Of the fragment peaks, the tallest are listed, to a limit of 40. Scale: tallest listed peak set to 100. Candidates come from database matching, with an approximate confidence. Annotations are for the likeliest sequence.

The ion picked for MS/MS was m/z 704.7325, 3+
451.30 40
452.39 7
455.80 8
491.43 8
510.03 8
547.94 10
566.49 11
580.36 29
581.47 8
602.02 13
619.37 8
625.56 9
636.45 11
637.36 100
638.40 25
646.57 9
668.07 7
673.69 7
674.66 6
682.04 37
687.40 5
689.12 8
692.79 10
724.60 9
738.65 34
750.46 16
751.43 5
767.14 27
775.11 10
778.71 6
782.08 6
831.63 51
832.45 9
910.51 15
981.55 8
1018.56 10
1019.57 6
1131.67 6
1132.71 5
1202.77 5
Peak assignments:
- y1, 451.30
- y2, 580.36
- y3, 637.36
- y4, 750.46
- y5, 910.51
- y5 2+, 455.80
- y6, 981.55
- y6 2+, 491.43
- y7 2+, 547.94
- b11, 1018.56
- b11 2+, 510.03
- b12, 1131.67
- b12 2+, 566.49
- b13, 1202.77
- b13 2+, 602.02
- b14 2+, 682.04
- b15 2+, 738.65
- b16 2+, 767.14
- b17 2+, 831.63
- y3-H2O, 619.37
- y1 iso1, 452.39
- y2 iso1, 581.47
- y3 iso1, 638.40
- y4 iso1, 751.43
- b11 iso1, 1019.57
- b12 iso1, 1132.71
Peptide matches: {"VAHALAEGLGVIAC[Carbamidomethyl]IGEK[TMTpro]": "99%"}
Calculated monoisotopic mass: 2111.1734 Da | Error: +1.1 ppm | Intensity explained: 82% | Cleavages seen: 7 of 17 | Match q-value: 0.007 | Species: Homo sapiens

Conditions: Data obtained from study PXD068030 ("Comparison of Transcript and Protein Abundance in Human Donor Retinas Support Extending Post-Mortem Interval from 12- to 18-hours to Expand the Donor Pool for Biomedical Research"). The sample analysed here came from Homo sapiens. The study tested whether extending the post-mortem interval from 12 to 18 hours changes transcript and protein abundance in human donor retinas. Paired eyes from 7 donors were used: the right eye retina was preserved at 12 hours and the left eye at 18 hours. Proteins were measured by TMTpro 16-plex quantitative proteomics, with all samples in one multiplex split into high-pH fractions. Sample conditions: material: retina (macular punch inferior to fovea); mixed in multiplex: post-mortem interval 12 h and 18 h, 7 donors; fraction: high pH fraction 30% acetonitrile. enzyme=trypsin. Precursors were fragmented using CID; instrument: Orbitrap Eclipse. The fragment scans are low resolution (about ±0.5 m/z).